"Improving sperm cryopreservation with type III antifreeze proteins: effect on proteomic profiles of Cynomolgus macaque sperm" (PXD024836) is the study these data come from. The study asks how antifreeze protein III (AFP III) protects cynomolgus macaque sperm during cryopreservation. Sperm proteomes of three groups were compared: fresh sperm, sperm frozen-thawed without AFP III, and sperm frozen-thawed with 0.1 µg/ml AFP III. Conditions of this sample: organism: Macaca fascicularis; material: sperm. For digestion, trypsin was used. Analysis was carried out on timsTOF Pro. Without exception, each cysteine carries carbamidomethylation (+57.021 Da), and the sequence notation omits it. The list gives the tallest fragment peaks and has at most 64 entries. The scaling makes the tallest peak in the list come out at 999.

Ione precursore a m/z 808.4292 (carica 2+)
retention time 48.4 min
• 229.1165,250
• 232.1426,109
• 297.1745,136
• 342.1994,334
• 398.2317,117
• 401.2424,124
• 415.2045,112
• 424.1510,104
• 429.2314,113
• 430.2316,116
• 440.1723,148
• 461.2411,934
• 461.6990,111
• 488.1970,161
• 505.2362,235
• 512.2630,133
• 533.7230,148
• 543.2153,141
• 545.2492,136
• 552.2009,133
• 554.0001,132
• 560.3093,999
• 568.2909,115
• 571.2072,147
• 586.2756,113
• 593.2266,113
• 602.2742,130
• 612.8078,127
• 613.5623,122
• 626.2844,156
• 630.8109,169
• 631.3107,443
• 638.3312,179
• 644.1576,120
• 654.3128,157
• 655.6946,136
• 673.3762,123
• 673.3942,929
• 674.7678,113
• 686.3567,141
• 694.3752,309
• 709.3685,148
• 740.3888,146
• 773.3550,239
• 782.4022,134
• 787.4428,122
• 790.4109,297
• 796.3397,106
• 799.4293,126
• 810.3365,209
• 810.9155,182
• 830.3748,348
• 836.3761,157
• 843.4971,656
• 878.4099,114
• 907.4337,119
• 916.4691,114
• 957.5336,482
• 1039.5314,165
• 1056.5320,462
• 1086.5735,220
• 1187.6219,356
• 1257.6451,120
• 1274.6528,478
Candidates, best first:
1. DLISTENGILVTQGR - 0.99
Monoisotopic mass: 1614.8577 Da
Error: -8.6 ppm
Intensity explained: 54%
Backbone bonds with an ion: 11 of 14
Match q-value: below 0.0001
Precursor neutral mass: 1614.844 Da
Fragment annotation: 229.1165 is b2, 232.1426 is y2, 342.1994 is b3, 429.2314 is b4, 461.2411 is y4, 512.2630 is b5-H2O, 560.3093 is y5, 673.3942 is y6, 694.3752 is y13^2+, 773.3550 is b7, 799.4293 is precursor-H2O^2+, 830.3748 is b8, 843.4971 is y8, 957.5336 is y9, 1039.5314 is b10-NH3, 1056.5320 is b10, 1086.5735 is y10, 1187.6219 is y11, 1257.6451 is y12-NH3, 1274.6528 is y12